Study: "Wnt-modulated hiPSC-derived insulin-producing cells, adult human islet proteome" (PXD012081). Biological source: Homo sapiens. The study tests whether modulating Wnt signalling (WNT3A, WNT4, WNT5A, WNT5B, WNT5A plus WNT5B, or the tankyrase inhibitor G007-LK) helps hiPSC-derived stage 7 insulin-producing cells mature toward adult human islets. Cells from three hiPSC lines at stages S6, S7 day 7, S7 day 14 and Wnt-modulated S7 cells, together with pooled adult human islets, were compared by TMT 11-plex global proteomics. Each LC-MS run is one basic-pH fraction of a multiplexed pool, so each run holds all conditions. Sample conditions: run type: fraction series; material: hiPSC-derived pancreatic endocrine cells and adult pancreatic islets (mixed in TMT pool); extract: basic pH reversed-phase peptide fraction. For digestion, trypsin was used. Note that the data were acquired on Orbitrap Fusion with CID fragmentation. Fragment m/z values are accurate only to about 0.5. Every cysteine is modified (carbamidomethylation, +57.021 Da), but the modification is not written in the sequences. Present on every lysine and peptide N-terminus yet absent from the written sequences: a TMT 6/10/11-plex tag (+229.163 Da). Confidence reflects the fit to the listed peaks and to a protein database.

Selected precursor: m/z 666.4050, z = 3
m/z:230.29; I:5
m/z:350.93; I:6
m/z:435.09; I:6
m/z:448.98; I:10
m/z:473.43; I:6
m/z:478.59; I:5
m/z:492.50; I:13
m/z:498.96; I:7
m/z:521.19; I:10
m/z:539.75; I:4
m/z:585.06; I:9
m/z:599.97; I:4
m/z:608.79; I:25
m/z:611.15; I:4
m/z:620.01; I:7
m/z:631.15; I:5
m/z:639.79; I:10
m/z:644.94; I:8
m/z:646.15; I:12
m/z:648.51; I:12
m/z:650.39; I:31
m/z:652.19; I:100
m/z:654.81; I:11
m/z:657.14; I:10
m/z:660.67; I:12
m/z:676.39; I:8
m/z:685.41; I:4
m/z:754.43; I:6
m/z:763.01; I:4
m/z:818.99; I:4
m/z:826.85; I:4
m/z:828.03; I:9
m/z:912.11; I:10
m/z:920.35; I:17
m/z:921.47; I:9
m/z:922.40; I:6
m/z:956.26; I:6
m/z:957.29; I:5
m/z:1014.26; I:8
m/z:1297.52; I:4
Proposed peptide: LKPVSPGTITCPLR, 0.99
Mods: only the fixed ones | Formula: C84[13C]8H159N21[15N]2O23S | Precursor error: +1.1 ppm | Backbone bonds with an ion: 7 of 13 | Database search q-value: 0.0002 | Protein match: APC membrane recruitment protein 2 (AMER2, Q8N7J2) | Protein positions: 584-597 | Residues the ladder does not order: P3-V4, P6-T8, T10-L13
Identified fragments: 646.15 is y5 | 1297.52 is y12 | 828.03 is y13²⁺ +K | 350.93 is b2²⁺ +LK | 448.98 is b4²⁺ +PV | 492.50 is b5²⁺ +S | 620.01 is b8²⁺ +PGT | 676.39 is b9²⁺ +I | 912.11 is b13²⁺ | 498.96 is y9-H2O²⁺ | 818.99 is y13-H2O²⁺ | 660.67 is parent-H2O³⁺